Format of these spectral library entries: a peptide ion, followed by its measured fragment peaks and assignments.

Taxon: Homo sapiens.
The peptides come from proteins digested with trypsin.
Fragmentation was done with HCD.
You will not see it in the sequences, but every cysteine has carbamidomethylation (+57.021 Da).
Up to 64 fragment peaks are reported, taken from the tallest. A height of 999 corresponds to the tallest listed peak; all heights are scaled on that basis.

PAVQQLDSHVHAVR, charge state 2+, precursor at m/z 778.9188
110.071 50 H immonium
141.102 293 a2
158.622 39
166.607 37
169.083 54
169.097 999 b2
172.595 39
175.119 446 y1
196.652 52
228.133 89 VQ internal
242.062 53
257.123 78 QQ internal
268.165 458 b3
274.185 96 y2
285.190 96
345.224 372 y3
356.190 86 VQQ internal
396.223 145 b4
436.189 63
482.284 648 y4
524.280 120 b5
572.796 69 y10-NH3(2+)
581.354 106 y5
636.341 188 y11-H2O(2+)
636.830 381 y11-NH3(2+)
645.338 141 y11(2+)
694.874 280 y12(2+)
695.375 425 y12(2+) iso1
718.410 111 y6
730.399 78 y13(2+)
730.895 134 y13(2+) iso1
752.395 212 b7
758.320 77
769.909 104 parent-H2O(2+)
770.407 400 parent-NH3(2+)
805.440 839 y7
920.473 708 y8
928.408 90
1033.550 667 y9
1075.545 89 b10
1144.603 94
1161.612 605 y10
1289.682 475 y11
1382.730 97 b13
1383.723 105 b13 iso1
Match confidence: high

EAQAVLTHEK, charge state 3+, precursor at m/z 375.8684
101.071 354 Q immonium
102.055 211 a1
110.060 61
110.072 268 H immonium
112.087 61
128.071 59
129.066 75
129.102 528 y1-H2O
130.086 224 y1-NH3
136.076 112
143.118 528 AV-CO internal
147.113 415 y1
155.082 999
158.093 58
171.113 158 AV internal
173.092 157 a2
175.119 364
182.092 57
183.076 452 b2-H2O
185.165 145
187.144 72 LT-CO internal
197.129 88 LT-H2O internal
200.103 206 AQ internal
201.086 58 b2
201.123 154
215.139 60 LT internal
229.118 68
239.114 201 TH internal
240.135 125
249.098 61 HE-H2O internal
254.150 74
258.145 204 y2-H2O
267.109 163 HE internal
276.155 237 y2
282.960 56
285.119 69
287.007 304
289.005 291
303.171 115
311.135 426 b3-H2O
312.178 170
314.176 180 y5(2+)
317.032 73
337.152 124
344.129 116
352.197 84 LTH internal
357.068 384
358.066 145
359.066 441
360.065 102
363.712 97 y6(2+)
365.147 67
368.158 136 THE internal
382.172 89 b4-H2O
413.214 391 y3
454.254 156 y8-H2O(2+)
454.749 171 y8-NH3(2+)
481.245 97 b5-H2O
496.252 96 y4-H2O
514.262 733 y4
609.334 110 y5-H2O
627.346 726 y5
726.409 96 y6
797.452 80 y7
Match confidence: high